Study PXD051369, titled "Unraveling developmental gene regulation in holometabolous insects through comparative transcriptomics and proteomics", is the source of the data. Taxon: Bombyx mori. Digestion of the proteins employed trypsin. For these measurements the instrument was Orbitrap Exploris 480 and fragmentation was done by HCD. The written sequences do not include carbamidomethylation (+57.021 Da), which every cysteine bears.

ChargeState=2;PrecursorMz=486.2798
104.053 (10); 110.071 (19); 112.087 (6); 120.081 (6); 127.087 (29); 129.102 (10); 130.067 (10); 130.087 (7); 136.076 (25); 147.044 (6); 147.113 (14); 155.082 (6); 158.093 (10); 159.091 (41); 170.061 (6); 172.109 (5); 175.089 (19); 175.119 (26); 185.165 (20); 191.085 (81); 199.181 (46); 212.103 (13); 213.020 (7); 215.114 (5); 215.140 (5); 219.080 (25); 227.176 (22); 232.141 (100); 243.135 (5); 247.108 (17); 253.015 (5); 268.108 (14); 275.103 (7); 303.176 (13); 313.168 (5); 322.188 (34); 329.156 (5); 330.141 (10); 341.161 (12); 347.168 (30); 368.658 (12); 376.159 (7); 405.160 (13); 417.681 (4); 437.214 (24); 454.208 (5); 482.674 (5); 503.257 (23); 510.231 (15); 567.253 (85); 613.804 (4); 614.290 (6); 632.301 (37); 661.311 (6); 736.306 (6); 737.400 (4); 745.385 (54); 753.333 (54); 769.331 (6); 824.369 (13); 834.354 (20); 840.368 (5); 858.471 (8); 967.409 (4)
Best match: LLIEAEQR (secure)
Modified residues: none
Precursor mass error: +0.3 ppm
Intensity explained: 22%
Cleavages seen: 6 of 7
Taxon: Bombyx mori
Neutral mass: 970.545 Da
Stretches of unproven order: A5-E6
Labelled peaks:
104.053 (10) <?>; 110.071 (19) <?>; 112.087 (6) <imm(R-NH3)>; 120.081 (6) <?>; 127.087 (29) <?>; 129.102 (10) <?>; 130.067 (10) <?>; 130.087 (7) <?>; 136.076 (25) <?>; 147.044 (6) <?>; 147.113 (14) <?>; 155.082 (6) <?>; 158.093 (10) <y1-NH3>; 159.091 (41) <?>; 170.061 (6) <?>; 172.109 (5) <?>; 175.089 (19) <?>; 175.119 (26) <y1>; 185.165 (20) <?>; 191.085 (81) <?>; 199.181 (46) <a2>; 212.103 (13) <?>; 213.020 (7) <?>; 215.114 (5) <?>; 215.140 (5) <?>; 219.080 (25) <?>; 227.176 (22) <b2>; 232.141 (100) <?>; 243.135 (5) <?>; 247.108 (17) <?>; 253.015 (5) <?>; 268.108 (14) <?>; 275.103 (7) <?>; 303.176 (13) <y2>; 313.168 (5) <?>; 322.188 (34) <?>; 329.156 (5) <?>; 330.141 (10) <?>; 341.161 (12) <?>; 347.168 (30) <?>; 368.658 (12) <?>; 376.159 (7) <?>; 405.160 (13) <?>; 417.681 (4) <?>; 437.214 (24) <?>; 454.208 (5) <?>; 482.674 (5) <?>; 503.257 (23) <y4>; 510.231 (15) <?>; 567.253 (85) <?>; 613.804 (4) <?>; 614.290 (6) <y5-H2O>; 632.301 (37) <y5>; 661.311 (6) <?>; 736.306 (6) <?>; 737.400 (4) <?>; 745.385 (54) <y6>; 753.333 (54) <?>; 769.331 (6) <?>; 824.369 (13) <?>; 834.354 (20) <?>; 840.368 (5) <?>; 858.471 (8) <y7>; 967.409 (4) <?>